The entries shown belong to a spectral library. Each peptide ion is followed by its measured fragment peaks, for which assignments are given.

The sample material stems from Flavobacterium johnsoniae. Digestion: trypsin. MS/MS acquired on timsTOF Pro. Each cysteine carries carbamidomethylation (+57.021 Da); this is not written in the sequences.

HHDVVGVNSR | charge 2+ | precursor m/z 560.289
845.443 [10000] "y8"
275.122 [4778] "b2"
1101.555 [4282]
982.518 [3894]
730.418 [3008] "y7"
482.305 [2089]
492.759 [1982]
542.763 [1610]
640.284 [1327]
532.283 [1186] "y5"
372.137 [1168] "b3-H2O"
491.224 [1133]
623.252 [1115]
310.142 [1044]
610.404 [1009]
358.191 [991]
426.235 [956]
390.169 [903]
451.228 [903] "int(HDVV)"
744.373 [885] "b7"
553.779 [850]
491.245 [832]
532.300 [832]
387.209 [814]
848.457 [814]
845.471 [761]
993.496 [726]
385.255 [708]
631.351 [673] "y6"
633.370 [655]
533.280 [620]
982.496 [513] "y9"
645.305 [372] "b6"
552.766 [336]
528.016 [266]
P(correct): 99%

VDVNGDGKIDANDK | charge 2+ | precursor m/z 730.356
1459.697 [10000] "parent"
1146.540 [1654] "y11"
562.245 [1198] "y5"
614.791 [1026] "y12-NH3²⁺"
623.308 [886] "y12²⁺"
573.776 [809] "y11²⁺"
675.332 [764] "y6"
1032.498 [728] "y10"
732.363 [678]
860.447 [628] "y8"
584.239 [619]
681.323 [569]
583.237 [565] "b6-NH3"
1014.476 [520] "y10-H2O"
898.471 [493] "b9"
675.290 [470]
447.220 [407] "y4"
721.830 [384] "parent-NH3²⁺"
900.461 [357]
497.268 [352]
262.138 [343] "y2"
287.095 [339]
508.246 [321] "y10-NH3²⁺"
517.754 [312]
721.341 [307] "parent-H2O²⁺"
657.807 [303]
708.849 [303]
575.280 [298]
640.251 [298] "b7-NH3"
709.089 [298]
359.154 [289] "y3-NH3"
597.314 [289]
548.222 [285]
723.345 [267]
786.390 [267] "y7-NH3"
429.160 [258]
998.464 [253]
1017.472 [244]
512.167 [240]
684.379 [240]
683.295 [235]
1313.604 [235] "b13"
722.860 [230]
669.294 [226]
803.413 [221] "y7"
917.500 [221]
1100.492 [221]
830.359 [217]
1157.531 [217]
473.212 [212]
855.446 [208]
1130.505 [208]
397.206 [203]
843.423 [194] "y8-NH3"
484.163 [185]
888.399 [172]
673.824 [167]
1135.553 [167]
772.363 [163]
701.327 [154]
862.467 [154]
1246.615 [145]
578.231 [140]
658.355 [140]
P(correct): 99%

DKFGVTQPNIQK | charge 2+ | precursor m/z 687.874
1374.735 [10000] "parent"
984.544 [1368] "y9"
776.389 [1270] "b7"
1356.723 [896]
828.444 [883]
1228.631 [724] "b11"
1130.626 [718]
547.284 [712] "b5"
600.358 [675]
1100.574 [515] "b10"
519.296 [503] "a5"
374.171 [479] "b3-NH3"
843.469 [479]
460.255 [472]
630.353 [460] "y11²⁺"
592.814 [454]
329.182 [448] "int(VTQ)"
1072.583 [435] "a10"
1131.607 [435] "y10"
325.183 [405]
453.248 [405] "int(QPNI)"
244.093 [386]
570.788 [374]
928.546 [368]
391.201 [362] "b3"
693.340 [362]
717.374 [362]
818.397 [362]
221.092 [356]
628.315 [356]
883.436 [350]
690.349 [344]
244.130 [331] "b2"
405.218 [331]
604.351 [325]
533.305 [307]
373.186 [301] "b3-H2O"
361.182 [294]
694.362 [288]
304.164 [282] "int(FGV)"
599.336 [282]
599.352 [282] "y5"
828.469 [282] "y7"
360.226 [276]
730.415 [276]
715.267 [264]
436.215 [239]
566.287 [239]
581.350 [239]
502.235 [233]
1133.622 [233]
590.288 [227]
711.381 [227]
653.339 [209]
663.391 [209]
759.383 [209]
927.542 [209] "y8"
257.139 [196]
555.297 [196]
489.253 [190]
665.350 [190]
1123.599 [190]
855.432 [184] "b8-H2O"
920.457 [184]
P(correct): 99%

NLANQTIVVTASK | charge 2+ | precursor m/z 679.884
1131.635 [10000] "y11"
1060.596 [7363] "y10"
604.368 [5137] "y6"
1340.749 [3782]
1253.698 [3093]
1359.763 [2864]
948.433 [2761]
564.240 [2489]
717.447 [2365] "y7"
818.486 [2177]
228.131 [2000] "b2"
1244.711 [1636] "y12"
818.500 [1583] "y8"
406.229 [1573] "y4"
947.555 [1500]
557.328 [1489]
1044.583 [1282]
511.251 [1240]
710.393 [1208]
301.114 [1094]
513.773 [1073]
748.377 [1052]
921.476 [989]
1071.569 [927]
579.816 [917]
589.741 [886]
506.304 [875]
386.197 [865]
396.222 [865]
874.769 [823]
305.175 [781]
663.860 [771]
619.353 [760]
643.810 [760]
1055.462 [750]
558.263 [719]
572.814 [719]
505.301 [709] "y5"
579.240 [709]
698.427 [687]
474.277 [646]
854.469 [646] "b8"
722.366 [635]
398.185 [625]
299.175 [615] "b3"
740.429 [615]
590.257 [604]
368.192 [594]
642.316 [594] "b6"
866.405 [594]
297.119 [583]
594.292 [583]
749.371 [583]
803.484 [583]
568.275 [573]
484.317 [562]
671.840 [562]
314.142 [552] "int(ANQ)"
369.621 [552]
625.302 [552] "b6-NH3"
1015.488 [552]
577.245 [542]
862.467 [542]
866.434 [542]
P(correct): 99%